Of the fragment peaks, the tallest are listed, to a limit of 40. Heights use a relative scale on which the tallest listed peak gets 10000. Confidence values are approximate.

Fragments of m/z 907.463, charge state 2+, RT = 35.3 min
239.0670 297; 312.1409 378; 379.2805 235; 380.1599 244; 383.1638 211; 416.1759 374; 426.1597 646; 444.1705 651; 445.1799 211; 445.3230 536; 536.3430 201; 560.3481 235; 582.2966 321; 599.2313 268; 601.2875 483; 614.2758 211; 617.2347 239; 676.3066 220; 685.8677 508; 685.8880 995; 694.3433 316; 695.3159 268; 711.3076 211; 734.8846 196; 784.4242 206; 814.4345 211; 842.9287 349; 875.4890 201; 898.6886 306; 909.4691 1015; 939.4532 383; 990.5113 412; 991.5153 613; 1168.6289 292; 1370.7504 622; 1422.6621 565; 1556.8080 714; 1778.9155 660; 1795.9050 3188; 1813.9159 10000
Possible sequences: {"EGAADGPLLDLSDDAVKK": "probable"}
Modified residues: none
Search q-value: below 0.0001
Protein: RNA polymerase sigma factor RpoD (rpoD, Q57C32)
Taxon: Brucella abortus
Neutral mass: 1812.911 Da
Order taken from the database: A4-D5, G6-L9, L11-D13, D14-K18
Peak assignments:
- 416.1759: a5
- 426.1597: b5-H2O
- 444.1705: b5
- 560.3481: y5
- 685.8880: y13 2+
- 734.8846: y14-NH3 2+
- 814.4345: y16 2+
- 842.9287: y17 2+
- 875.4890: y8
- 939.4532: b10
- 990.5113: y9
- 1370.7504: y13
- 1422.6621: b15-H2O
- 1556.8080: y15
- 1813.9159: prec

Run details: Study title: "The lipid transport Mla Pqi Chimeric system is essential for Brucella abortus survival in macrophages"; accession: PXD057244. Source species: Brucella abortus. Recorded for this sample: material: cell lysate; extract: Strep-tag affinity pull-down of MpcA (MagStrep XT beads). Cleaved with trypsin. Instrument of acquisition: timsTOF Pro.